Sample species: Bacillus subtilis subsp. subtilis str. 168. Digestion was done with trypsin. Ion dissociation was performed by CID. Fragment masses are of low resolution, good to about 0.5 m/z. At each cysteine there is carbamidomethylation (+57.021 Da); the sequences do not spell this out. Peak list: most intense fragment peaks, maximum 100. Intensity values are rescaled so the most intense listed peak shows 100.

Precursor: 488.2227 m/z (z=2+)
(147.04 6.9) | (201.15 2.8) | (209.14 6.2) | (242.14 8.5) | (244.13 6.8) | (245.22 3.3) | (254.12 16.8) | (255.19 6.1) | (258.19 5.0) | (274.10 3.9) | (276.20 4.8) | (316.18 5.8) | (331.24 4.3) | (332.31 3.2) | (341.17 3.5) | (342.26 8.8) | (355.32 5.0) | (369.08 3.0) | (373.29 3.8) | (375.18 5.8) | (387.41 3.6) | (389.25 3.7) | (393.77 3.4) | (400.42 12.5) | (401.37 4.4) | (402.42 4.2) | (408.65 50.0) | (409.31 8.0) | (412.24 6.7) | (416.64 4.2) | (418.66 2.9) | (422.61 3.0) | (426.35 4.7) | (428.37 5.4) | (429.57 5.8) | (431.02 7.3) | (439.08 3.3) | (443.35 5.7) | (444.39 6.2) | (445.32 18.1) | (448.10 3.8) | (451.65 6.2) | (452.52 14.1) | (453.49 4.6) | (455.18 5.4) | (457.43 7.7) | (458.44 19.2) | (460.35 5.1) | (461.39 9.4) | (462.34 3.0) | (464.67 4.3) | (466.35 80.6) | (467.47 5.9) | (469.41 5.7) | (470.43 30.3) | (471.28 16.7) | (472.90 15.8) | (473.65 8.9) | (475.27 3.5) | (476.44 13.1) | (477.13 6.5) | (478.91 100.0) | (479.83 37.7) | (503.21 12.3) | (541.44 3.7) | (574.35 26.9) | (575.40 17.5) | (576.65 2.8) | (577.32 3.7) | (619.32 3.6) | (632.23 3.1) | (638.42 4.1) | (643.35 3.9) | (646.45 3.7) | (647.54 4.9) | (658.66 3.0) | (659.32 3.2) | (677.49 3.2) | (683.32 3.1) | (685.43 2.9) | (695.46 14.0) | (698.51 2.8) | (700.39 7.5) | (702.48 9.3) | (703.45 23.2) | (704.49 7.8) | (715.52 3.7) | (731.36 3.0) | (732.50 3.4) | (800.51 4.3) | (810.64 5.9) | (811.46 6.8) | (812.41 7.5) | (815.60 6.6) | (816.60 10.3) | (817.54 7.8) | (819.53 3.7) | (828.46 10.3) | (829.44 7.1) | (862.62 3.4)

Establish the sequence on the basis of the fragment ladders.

Precursor m/z 488.2227, charge 2+, neutral mass 974.431 Da.

y series from the C-terminal end, starting value H2O + H+ (19.018):
y1 147.04: +128.02 = K/Q
y2 276.20: +129.16 = E
y3 389.25: +113.05 = L/I
y4 503.21: +113.96 = N
y5 574.35: +71.14 = A
y6 702.48: +128.13 = K/Q
Intact peptide (MH+) less the final y ion: 272.96 = possibly C(+57.02) + L/I, or S + W

b series, read from the N-terminus, beginning at a proton (1.007):
b2 274.10: +273.09 = possibly C(+57.02) + L/I, or S + W
b? 700.39: +426.29 = a gap (residues unknown)
Subtracting water and the last b ion from MH+: 257.04 = possibly A + W, or C(+57.02) + P, or E + K/Q, or R + T

These singly charged ions give only part of the sequence: <gap 273.09>(K/Q)ANLE(K/Q). Leu and Ile weigh the same, so both are written L.

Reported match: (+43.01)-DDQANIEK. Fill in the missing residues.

Gap 273.09 -> (+43.01)-DD (273.060)
Peptide mass: 974.431 Da (calculated).

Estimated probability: 85%
Identified fragments: 147.04 (y(1)) | 274.10 (b(2)) | 276.20 (y(2)) | 389.25 (y(3)) | 400.42 (y(7)-18^2+) | 455.18 (b(4)-18) | 478.91 (prec-18^2+) | 503.21 (y(4)) | 574.35 (y(5)) | 683.32 (b(6)-17) | 700.39 (b(6)) | 702.48 (y(6))